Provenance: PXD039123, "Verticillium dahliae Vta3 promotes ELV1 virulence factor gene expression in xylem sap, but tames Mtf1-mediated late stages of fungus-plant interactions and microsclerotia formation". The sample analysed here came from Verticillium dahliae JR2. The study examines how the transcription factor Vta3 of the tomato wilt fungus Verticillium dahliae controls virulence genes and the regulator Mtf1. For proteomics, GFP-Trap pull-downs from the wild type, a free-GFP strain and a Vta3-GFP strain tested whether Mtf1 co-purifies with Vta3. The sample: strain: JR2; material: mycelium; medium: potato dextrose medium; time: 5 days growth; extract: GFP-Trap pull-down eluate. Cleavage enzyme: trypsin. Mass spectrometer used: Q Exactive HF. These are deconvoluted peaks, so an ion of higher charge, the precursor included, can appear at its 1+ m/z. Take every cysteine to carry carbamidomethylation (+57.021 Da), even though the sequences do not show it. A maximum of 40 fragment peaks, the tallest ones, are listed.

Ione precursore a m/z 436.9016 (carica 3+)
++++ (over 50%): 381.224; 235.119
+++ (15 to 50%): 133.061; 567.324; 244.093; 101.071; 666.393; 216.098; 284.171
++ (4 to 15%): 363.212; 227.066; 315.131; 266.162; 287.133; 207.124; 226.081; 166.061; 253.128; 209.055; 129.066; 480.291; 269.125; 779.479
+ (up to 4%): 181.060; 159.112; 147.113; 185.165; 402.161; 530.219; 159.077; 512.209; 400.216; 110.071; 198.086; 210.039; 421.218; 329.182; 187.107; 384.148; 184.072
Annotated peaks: -
Potential peptides: none found